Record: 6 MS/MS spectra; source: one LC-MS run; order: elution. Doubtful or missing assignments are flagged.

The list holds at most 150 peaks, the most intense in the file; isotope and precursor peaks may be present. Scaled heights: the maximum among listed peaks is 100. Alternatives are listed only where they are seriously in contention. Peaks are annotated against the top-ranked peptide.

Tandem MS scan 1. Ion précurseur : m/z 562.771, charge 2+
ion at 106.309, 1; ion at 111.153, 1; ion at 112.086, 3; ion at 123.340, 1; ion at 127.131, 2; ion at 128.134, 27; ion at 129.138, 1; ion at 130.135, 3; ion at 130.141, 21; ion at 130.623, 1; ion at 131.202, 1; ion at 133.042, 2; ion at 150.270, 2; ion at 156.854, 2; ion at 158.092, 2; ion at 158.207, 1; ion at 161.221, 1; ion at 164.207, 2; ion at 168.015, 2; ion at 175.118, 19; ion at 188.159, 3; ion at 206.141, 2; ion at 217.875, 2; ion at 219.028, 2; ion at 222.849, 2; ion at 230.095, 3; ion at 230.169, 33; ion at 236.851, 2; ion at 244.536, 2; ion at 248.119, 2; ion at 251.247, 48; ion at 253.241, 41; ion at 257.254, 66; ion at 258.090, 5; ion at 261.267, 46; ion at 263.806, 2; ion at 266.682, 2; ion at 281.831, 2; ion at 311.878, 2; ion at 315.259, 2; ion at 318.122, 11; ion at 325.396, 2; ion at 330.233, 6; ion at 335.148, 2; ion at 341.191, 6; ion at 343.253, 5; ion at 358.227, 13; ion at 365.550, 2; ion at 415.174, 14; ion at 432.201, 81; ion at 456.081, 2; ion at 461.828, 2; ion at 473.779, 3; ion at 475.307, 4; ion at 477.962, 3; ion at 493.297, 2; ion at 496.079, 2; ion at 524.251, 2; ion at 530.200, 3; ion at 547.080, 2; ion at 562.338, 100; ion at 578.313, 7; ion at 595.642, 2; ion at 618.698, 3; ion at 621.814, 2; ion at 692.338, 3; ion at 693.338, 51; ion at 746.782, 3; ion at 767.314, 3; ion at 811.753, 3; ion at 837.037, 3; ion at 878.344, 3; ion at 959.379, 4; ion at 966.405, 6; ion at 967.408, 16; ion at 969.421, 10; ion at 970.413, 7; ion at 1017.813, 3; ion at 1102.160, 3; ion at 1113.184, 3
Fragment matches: y1 +R (175.118), y2 +C[Carbamidomethyl] (335.148), y3 +P (432.201), y6 +YGD (767.314), b1 +[TMT6plex]-Q (358.227), b3 +YG (578.313), b4 +D (693.338), y1-NH3 (158.092), y2-NH3 (318.122), y3-NH3 (415.174), y4-NH3 (530.200), a1 (330.233), a2 (493.297), Imm-R-NH3 (112.086), Imm-C(cam) (133.042), tag ion (230.169), tag reporter (127.131), tag reporter (128.134), tag reporter (129.138), tag reporter (130.135), tag reporter (130.141)
Plausible peptides:
1) [TMT6plex]-QYGDPC[Carbamidomethyl]R	70%
2) something else	30%
Precursor neutral mass: 1123.527 Da

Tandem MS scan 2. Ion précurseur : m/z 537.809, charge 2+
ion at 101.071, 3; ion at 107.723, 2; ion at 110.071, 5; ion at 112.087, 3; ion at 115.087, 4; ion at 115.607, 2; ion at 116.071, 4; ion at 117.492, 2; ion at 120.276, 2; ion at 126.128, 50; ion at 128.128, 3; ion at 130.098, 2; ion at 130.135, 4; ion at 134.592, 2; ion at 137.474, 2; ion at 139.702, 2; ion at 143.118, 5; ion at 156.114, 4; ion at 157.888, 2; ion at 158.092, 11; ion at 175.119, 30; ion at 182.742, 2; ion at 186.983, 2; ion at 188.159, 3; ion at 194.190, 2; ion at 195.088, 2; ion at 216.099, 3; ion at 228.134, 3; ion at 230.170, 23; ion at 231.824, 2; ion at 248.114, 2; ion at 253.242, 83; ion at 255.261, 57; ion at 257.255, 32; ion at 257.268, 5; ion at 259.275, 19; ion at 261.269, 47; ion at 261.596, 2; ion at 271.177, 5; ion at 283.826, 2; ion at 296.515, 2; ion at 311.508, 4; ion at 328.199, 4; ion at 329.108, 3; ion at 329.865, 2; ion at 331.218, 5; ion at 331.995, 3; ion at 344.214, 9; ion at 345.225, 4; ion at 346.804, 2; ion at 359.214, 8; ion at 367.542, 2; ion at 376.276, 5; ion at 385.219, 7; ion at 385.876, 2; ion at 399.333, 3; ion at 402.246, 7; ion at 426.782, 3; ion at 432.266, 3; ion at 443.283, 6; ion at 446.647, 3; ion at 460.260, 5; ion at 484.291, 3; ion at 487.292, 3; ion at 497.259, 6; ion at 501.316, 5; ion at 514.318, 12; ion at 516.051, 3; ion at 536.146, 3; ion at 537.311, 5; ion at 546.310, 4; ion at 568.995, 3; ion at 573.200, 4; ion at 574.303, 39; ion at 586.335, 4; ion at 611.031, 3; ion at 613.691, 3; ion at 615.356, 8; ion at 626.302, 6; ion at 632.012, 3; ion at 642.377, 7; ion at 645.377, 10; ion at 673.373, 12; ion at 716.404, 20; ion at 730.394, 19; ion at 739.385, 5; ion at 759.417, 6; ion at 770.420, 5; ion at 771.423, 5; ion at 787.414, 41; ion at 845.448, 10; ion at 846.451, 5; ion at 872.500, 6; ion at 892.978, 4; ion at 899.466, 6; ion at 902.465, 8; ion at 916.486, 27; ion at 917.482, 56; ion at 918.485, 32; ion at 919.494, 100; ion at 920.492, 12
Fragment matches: y1 +R (175.119), y3 +GI (345.225), y4 +G (402.246), y5 +V (501.316), y6 +N (615.356), y7 +T (716.404), b1 +[TMT6plex]-E (359.214), b2 +T (460.260), b3 +N (574.303), b4 +V (673.373), b5 +G (730.394), b6 +G (787.414), y1-NH3 (158.092), y2-NH3 (271.177), y3-NH3 (328.199), y4-NH3 (385.219), y5-NH3 (484.291), a1 (331.218), a2 (432.266), a3 (546.310), a4 (645.377), a6 (759.417), GGI internal (228.134), Imm-R-NH3 (112.087), tag ion (230.170), tag reporter (126.128), tag reporter (128.128), tag reporter (130.135)
Plausible peptides:
1) [TMT6plex]-ETNVGGIR	50%
2) [TMT6plex]-ETNVGGLR	50%
I/L variants: identical fragment masses.
Precursor neutral mass: 1073.603 Da

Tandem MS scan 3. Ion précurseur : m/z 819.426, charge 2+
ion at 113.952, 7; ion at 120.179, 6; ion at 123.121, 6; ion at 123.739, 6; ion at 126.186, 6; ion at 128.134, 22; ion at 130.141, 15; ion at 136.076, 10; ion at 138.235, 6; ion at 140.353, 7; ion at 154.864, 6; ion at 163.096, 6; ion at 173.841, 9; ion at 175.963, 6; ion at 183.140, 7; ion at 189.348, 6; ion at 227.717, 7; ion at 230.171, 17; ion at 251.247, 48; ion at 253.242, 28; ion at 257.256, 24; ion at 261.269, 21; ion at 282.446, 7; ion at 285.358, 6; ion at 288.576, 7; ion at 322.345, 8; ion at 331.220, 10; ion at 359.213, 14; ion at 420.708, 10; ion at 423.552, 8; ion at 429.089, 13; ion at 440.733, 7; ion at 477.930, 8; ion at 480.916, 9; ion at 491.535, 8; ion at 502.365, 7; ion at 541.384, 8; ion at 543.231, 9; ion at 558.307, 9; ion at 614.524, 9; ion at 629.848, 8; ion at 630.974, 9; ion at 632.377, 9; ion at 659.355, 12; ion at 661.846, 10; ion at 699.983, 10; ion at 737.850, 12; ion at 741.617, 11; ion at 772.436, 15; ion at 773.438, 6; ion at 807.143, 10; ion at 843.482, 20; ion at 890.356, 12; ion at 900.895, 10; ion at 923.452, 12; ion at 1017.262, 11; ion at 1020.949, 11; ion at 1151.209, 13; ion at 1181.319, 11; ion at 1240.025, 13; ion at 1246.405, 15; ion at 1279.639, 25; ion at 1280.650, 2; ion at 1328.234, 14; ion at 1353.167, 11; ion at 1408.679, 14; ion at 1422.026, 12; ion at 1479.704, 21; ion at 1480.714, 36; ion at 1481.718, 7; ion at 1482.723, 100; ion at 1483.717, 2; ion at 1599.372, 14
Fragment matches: y11 (1279.639), b1 +[TMT6plex]-E (359.213), b3 +AQ (558.307), b4 +T (659.355), b5 +L (772.436), b6 +A (843.482), a1 (331.220), Imm-Y (136.076), tag ion (230.171), tag reporter (128.134), tag reporter (130.141), b5 M+1 (773.438), y11 M+1 (1280.650)
Plausible peptides:
1) [TMT6plex]-EAQTLAQTYNNR	70%
2) something else	30%
Precursor neutral mass: 1636.837 Da

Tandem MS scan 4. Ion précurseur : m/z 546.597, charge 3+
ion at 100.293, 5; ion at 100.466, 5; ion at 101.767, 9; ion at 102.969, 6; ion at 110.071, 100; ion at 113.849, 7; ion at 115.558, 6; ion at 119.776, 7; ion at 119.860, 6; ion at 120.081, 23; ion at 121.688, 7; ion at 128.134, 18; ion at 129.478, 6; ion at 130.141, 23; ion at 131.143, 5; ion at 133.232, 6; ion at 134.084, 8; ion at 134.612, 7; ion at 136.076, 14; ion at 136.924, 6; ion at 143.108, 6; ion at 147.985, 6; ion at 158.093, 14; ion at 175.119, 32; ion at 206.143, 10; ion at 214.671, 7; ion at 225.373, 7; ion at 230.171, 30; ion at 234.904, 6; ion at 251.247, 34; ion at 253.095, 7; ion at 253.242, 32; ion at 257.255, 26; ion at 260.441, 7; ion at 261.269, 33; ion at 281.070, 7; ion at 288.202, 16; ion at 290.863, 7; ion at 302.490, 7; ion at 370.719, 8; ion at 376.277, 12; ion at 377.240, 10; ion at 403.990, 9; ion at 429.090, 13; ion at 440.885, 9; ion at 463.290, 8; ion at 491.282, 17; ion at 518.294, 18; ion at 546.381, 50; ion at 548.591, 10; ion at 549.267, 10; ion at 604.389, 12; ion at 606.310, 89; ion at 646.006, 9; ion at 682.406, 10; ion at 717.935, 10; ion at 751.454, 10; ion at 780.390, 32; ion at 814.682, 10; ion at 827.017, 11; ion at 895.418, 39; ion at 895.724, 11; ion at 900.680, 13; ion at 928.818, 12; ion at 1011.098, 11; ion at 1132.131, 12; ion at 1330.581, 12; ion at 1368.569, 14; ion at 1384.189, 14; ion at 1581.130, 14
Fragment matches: y1 +R (175.119), y2 +I (288.202), y4 +TE (518.294), y6 +FD (780.390), y7 +D (895.418), b1 +[TMT6plex]-F (377.240), b2 +N (491.282), b3 +D (606.310), y1-NH3 (158.093), a2 (463.290), DH internal (253.095), Imm-H (110.071), Imm-F (120.081), tag ion (230.171), tag reporter (128.134), tag reporter (130.141), tag reporter (131.143)
Plausible peptides:
1) [TMT6plex]-FNDHDFDTEIR	99%
Modifications: a TMT 6/10/11-plex tag on the N-terminus | Explained intensity: 44% | Precursor neutral mass: 1636.769 Da

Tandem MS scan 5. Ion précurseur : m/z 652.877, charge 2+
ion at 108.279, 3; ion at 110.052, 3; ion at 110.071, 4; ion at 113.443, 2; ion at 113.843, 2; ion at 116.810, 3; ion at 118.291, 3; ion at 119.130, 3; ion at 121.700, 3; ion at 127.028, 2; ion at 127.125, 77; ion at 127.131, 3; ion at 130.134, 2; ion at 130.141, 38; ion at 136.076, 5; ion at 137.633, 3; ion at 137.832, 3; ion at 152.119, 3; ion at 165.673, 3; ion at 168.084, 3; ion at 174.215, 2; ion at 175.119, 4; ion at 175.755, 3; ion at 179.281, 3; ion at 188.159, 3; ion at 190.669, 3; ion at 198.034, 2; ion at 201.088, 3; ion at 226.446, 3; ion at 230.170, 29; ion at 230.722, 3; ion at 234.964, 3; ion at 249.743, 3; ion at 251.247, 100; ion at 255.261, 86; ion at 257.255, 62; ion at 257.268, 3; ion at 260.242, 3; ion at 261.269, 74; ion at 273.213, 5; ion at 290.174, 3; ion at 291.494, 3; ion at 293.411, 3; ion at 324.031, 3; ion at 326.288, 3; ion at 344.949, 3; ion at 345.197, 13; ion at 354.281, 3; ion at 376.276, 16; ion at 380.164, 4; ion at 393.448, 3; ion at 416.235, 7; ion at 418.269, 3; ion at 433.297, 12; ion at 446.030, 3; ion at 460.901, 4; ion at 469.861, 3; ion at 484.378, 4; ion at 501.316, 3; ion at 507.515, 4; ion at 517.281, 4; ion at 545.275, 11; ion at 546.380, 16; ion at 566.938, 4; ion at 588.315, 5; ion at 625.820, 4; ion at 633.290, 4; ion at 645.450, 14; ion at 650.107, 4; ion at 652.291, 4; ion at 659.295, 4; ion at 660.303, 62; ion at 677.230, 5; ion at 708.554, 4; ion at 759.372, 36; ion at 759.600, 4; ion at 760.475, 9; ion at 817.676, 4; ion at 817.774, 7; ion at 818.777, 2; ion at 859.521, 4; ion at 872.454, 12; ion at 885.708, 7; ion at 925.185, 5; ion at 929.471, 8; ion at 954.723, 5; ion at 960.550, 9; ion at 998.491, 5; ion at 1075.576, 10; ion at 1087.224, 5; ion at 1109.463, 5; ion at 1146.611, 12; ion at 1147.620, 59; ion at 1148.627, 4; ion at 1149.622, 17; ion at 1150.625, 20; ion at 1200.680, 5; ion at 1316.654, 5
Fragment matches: y1 +K[TMT6plex] (376.276), y2 +G (433.297), y3 +L (546.380), y4 +V (645.450), y5 +D (760.475), y7 +AE (960.550), b1 +[TMT6plex]-D (345.197), b2 +A (416.235), b3 +E (545.275), b4 +D (660.303), b5 +V (759.372), b6 +L (872.454), b7 +G (929.471), a3 (517.281), tag ion (230.170), tag reporter (127.125), tag reporter (127.131), tag reporter (130.134), tag reporter (130.141)
Plausible peptides:
1) [TMT6plex]-DAEDVLGK[TMT6plex]	95%
Modifications: a TMT 6/10/11-plex tag on the N-terminus and a TMT 6/10/11-plex tag on K8 | Explained intensity: 36% | Precursor neutral mass: 1303.739 Da

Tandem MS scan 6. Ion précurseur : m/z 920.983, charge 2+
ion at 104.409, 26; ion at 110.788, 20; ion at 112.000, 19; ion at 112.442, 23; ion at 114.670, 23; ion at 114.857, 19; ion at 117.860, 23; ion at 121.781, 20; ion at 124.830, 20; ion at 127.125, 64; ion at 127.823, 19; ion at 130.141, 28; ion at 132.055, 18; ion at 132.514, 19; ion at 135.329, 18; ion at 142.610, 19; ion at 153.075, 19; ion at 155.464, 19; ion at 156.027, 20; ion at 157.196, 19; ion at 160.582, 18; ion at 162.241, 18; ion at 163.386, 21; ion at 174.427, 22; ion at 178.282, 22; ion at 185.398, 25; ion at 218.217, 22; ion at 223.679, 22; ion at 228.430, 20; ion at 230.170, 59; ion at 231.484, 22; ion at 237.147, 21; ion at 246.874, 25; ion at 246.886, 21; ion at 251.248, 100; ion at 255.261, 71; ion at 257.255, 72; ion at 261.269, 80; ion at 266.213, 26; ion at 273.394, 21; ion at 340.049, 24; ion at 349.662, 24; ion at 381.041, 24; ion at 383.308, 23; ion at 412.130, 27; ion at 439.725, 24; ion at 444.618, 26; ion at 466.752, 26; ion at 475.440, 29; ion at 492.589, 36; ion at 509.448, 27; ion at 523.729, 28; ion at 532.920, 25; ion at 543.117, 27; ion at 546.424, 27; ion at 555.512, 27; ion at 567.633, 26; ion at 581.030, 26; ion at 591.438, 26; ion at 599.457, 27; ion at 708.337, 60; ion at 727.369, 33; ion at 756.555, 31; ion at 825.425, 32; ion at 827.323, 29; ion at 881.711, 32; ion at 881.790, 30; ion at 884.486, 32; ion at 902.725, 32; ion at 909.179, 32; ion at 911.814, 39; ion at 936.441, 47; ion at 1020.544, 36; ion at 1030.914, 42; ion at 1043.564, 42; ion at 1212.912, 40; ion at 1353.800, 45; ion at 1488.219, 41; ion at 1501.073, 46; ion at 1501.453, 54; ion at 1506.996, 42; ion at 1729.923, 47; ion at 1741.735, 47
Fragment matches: y7 (1020.544), b4 (708.337), b6 +ID (936.441), tag ion (230.170), tag reporter (127.125), tag reporter (130.141)
Plausible peptides:
1) [TMT6plex]-SFEDIDESALEK[TMT6plex]	35%
2) something else	65%
Precursor neutral mass: 1839.951 Da

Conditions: The sample under study is from Mytilus galloprovincialis. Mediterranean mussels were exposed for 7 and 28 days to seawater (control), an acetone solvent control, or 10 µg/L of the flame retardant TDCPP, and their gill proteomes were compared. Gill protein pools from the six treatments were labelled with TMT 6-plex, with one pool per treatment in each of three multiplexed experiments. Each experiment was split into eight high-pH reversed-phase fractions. Conditions of this sample: run type: fraction series; material: gills; mixed conditions: control, solvent control (acetone) and TDCPP 10 µg/L at 7 and 28 days; extract: high pH reversed-phase peptide fraction; fraction: fraction 2. Peptides were generated by digestion with trypsin. Source instrument: LTQ Orbitrap Elite.